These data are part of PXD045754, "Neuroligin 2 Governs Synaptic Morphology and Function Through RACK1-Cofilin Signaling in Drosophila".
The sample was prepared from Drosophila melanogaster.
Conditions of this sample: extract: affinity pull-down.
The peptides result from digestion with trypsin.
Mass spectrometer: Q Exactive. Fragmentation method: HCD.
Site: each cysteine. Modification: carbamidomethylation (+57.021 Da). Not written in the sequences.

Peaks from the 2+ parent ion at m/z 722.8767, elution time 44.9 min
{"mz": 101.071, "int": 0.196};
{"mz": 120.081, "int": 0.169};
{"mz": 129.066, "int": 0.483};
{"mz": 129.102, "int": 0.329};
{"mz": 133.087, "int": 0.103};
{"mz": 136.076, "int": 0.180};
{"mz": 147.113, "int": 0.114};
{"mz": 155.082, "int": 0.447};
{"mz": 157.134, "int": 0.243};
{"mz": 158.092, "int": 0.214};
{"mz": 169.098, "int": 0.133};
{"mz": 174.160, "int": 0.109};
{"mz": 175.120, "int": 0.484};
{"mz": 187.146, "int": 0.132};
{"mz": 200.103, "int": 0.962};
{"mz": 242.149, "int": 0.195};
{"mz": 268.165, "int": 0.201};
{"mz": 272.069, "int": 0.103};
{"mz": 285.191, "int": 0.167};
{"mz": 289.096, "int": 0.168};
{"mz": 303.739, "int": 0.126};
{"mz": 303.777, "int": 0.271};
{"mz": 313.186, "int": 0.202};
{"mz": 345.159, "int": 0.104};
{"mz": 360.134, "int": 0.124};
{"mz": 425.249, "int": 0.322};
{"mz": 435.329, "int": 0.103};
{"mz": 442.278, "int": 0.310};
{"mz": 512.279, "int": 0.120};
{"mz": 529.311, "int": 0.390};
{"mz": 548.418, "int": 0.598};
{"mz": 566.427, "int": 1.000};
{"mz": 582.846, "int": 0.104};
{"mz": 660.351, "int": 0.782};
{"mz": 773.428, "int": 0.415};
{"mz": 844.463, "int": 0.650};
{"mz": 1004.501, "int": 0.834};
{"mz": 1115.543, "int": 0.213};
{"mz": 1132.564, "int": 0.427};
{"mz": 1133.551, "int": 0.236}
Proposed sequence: GAALQCAIMSPAVR (very strong)
Chemical formula: C60H105N19O18S2
Theoretical neutral mass: 1443.7326 Da
Protein match: Hsc70Cb, isoform G (Hsp110, M9MSL3)
Location: 372-385
Species: Drosophila melanogaster
Observed mass: 1443.739 Da
Order not shown by the fragments: G1-A2, P11-V13
Assignments: 101.071 (a2) | 129.066 (b2) | 158.092 (y1-NH3) | 169.098 (int(PA)) | 175.120 (y1) | 200.103 (b3) | 242.149 (int(LQ)) | 268.165 (int(PAV)) | 285.191 (a4) | 289.096 (int(QC)) | 313.186 (b4) | 345.159 (int(CAI)) | 360.134 (int(QCA)) | 425.249 (y4-NH3) | 442.278 (y4) | 512.279 (y5-NH3) | 529.311 (y5) | 660.351 (y6) | 773.428 (y7) | 844.463 (y8) | 1004.501 (y9) | 1115.543 (y10-NH3) | 1132.564 (y10)